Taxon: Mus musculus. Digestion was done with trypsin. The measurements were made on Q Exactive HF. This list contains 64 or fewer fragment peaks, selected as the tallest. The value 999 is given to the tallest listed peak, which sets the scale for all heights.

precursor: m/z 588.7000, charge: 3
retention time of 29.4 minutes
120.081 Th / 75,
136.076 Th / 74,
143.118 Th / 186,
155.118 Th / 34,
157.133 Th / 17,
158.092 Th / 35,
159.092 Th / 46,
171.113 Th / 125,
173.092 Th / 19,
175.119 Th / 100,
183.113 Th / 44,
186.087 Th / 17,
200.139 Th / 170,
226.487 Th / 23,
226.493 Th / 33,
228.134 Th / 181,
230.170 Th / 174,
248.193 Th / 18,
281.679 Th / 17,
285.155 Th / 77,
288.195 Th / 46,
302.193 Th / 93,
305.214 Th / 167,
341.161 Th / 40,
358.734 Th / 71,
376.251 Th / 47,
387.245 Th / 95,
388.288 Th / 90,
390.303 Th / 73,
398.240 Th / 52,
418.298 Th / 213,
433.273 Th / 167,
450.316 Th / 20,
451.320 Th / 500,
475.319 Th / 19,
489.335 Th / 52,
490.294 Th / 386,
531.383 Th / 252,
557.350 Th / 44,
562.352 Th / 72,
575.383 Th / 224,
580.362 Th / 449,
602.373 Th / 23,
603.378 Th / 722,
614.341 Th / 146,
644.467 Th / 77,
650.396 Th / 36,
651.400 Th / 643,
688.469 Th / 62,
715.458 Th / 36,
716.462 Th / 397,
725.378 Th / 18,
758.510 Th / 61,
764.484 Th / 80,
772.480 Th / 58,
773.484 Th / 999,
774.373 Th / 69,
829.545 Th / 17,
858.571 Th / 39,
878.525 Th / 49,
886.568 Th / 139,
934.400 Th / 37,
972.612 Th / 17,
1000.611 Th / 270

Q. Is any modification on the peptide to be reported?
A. Yes (a TMTpro tag on the N-terminus and a TMTpro tag on K11).

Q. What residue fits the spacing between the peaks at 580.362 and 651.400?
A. The gap comes to 71.038. The residue that fits is alanine (A), residue mass 71.037.

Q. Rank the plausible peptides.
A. (tmtpro)-QGLLGINIAEK(tmtpro) (confidence 99%)

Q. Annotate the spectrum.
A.
ion	m/z
b5	773.484
b3	603.378
y3	651.400
y1	451.320
y2	580.362
b4	716.462
b2	490.294
b7	1000.611
a3	575.383
internal GL-CO	143.118
internal IN	228.134
internal IN-CO	200.139
b1	433.273
tag ion	305.214
b6	886.568
internal GL	171.113
y4	764.484
internal GIN	285.155
y2-H2O	562.352
a4	688.469
internal LGIN	398.240
y5	878.525
a6	858.571
a7	972.612
y2-H2O++	281.679